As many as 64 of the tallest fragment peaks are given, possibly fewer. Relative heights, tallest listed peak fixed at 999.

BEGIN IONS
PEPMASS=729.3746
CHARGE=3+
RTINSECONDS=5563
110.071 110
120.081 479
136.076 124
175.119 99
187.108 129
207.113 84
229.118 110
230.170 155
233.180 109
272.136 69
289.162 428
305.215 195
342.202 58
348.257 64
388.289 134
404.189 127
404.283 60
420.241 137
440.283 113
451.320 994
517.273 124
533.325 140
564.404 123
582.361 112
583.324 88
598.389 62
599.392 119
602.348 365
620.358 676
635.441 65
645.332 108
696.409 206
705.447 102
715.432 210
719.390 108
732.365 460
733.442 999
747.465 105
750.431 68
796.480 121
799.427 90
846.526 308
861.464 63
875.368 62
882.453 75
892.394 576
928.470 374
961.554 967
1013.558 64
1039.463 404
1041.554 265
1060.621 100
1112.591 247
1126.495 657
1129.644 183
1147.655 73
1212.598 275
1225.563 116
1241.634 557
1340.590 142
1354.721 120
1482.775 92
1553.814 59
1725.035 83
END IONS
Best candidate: [TMTpro]-DLSLLDVSFC[Carbamidomethyl]SQIDNR (confidence 99%)
Modifications: a TMTpro tag on the N-terminus and carbamidomethylation on C10
Molecular formula: C87[13C]7H153N23[15N]2O32S
Theoretical neutral mass: 2185.1010 Da
Mass error: +0.5 ppm
Bonds covered: 15 of 15
Organism: Rattus norvegicus
Annotation: {"y1": 175.119, "y2": 289.162, "y3": 404.189, "y4": 517.273, "y5": 645.332, "y6": 732.365, "y7": 892.394, "y8": 1039.463, "y9": 1126.495, "y10": 1225.563, "y11": 1340.590, "b1": 420.241, "b2": 533.325, "b3": 620.358, "b4": 733.442, "b5": 846.526, "b6": 961.554, "b7": 1060.621, "b8": 1147.655, "y2-NH3": 272.136, "y7-NH3": 875.368, "b3-H2O": 602.348, "b4-H2O": 715.432, "b8-H2O": 1129.644, "a4": 705.447, "int(VS)": 187.108, "int(LD)": 229.118, "int(LLD)": 342.202, "imm F": 120.081, "cleaved tag": 305.215}

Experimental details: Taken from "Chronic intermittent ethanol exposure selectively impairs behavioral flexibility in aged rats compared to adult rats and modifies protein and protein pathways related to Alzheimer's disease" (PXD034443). The material is from Rattus norvegicus. The sample: material: hippocampus; time: aged (70 weeks old at start); tmt mix: ethanol gavage and water gavage rats; fraction: 3. Proteolysis: trypsin. MS instrument: Q Exactive HF.